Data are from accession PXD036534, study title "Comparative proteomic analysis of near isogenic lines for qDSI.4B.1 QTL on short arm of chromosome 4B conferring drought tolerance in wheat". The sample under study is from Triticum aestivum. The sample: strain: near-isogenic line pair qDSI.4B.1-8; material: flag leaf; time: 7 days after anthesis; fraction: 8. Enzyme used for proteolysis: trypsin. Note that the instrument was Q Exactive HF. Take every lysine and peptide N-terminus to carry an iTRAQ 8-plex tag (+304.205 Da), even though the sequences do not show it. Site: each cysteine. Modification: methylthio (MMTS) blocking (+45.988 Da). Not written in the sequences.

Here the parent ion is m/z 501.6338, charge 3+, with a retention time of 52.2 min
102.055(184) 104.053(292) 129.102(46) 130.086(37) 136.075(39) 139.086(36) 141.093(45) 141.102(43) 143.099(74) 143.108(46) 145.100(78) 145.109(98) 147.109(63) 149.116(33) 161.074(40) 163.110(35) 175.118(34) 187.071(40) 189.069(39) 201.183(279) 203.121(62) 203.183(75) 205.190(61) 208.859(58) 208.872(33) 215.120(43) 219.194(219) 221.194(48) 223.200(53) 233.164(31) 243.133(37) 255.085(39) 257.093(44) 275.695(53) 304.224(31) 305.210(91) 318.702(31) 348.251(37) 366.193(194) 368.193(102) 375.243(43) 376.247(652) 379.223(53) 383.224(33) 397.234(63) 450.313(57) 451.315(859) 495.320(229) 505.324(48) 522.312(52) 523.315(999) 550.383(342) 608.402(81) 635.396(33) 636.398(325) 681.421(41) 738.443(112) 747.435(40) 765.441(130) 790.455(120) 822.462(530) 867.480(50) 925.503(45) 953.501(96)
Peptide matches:
  AFIEGMVK | confident
PTMs: only the fixed ones; Theoretical neutral mass: 1501.8788 Da; Mass error: +0.5 ppm; Residues whose order the peaks leave open: none
Fragment assignments:
m/z 102.055: imm(E)
m/z 104.053: imm(M)
m/z 161.074: internal-GM-CO
m/z 187.071: internal-EG
m/z 189.069: internal-GM
m/z 243.133: internal-IE
m/z 275.695: y(2)++
m/z 305.210: cleaved tag
m/z 348.251: a(1)+
m/z 376.247: b(1)+
m/z 451.315: y(1)+
m/z 495.320: a(2)+
m/z 523.315: b(2)+
m/z 550.383: y(2)+
m/z 608.402: a(3)+
m/z 636.398: b(3)+
m/z 681.421: y(3)+
m/z 738.443: y(4)+
m/z 747.435: b(4)-H2O+
m/z 765.441: b(4)+
m/z 822.462: b(5)+
m/z 867.480: y(5)+
m/z 925.503: a(6)+
m/z 953.501: b(6)+